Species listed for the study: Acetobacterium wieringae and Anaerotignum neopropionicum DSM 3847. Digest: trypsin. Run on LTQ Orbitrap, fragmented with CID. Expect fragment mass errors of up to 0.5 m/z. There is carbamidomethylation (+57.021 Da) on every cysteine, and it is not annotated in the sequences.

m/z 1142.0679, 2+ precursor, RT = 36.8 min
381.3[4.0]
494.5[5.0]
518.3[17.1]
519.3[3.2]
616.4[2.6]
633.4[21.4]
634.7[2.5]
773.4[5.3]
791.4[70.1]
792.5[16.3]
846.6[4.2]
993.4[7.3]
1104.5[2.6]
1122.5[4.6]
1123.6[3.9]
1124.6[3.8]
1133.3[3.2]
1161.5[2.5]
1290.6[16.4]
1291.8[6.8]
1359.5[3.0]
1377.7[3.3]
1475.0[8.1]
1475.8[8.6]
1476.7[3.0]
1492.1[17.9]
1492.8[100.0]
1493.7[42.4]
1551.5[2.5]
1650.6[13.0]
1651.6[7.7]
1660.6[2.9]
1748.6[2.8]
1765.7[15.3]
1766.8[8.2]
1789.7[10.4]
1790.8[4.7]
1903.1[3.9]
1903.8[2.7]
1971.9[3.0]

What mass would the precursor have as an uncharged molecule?
In daltons, 2282.121, from (m/z − 1.00728) × 2.

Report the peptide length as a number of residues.
20 amino acid residues.

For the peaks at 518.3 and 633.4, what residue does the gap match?
The gap equals 115.1 and corresponds to aspartate (D), which has a residue mass of 115.0.

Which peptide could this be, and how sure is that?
{"RVFDDVNTTLESDPAELSFK": "99%"}

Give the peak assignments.
381.3 is y3 +SFK | 494.5 is y4 +L | 791.4 is y7 +PAE | 993.4 is y9 +SD | 1122.5 is y10 +E | 1650.6 is y15 | 1765.7 is y16 +D | 518.3 is b4 | 633.4 is b5 +D | 846.6 is b7 +VN | 1161.5 is b10 +TTL | 1290.6 is b11 +E | 1377.7 is b12 +S | 1492.8 is b13 +D | 1660.6 is b15 +PA | 1789.7 is b16 +E | 1903.1 is b17 +L | 773.4 is y7-H2O | 1104.5 is y10-H2O | 616.4 is b5-NH3 | 1475.8 is b13-NH3 | 1971.9 is b18-H2O | 519.3 is b4 M+1 | 792.5 is y7 M+1 | 1123.6 is y10 M+1 | 1291.8 is b11 M+1 | 1476.7 is b13-NH3 M+1 | 1493.7 is b13 M+1 | 1651.6 is y15 M+1 | 1766.8 is y16 M+1 | 1790.8 is b16 M+1

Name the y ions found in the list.
y3, y4, y7, y9, y10, y15 and y16.

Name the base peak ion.
m/z: 1492.8 | Ion: b13 | Description: the first 13 residues (RVFDDVNTTLESD), charge 1+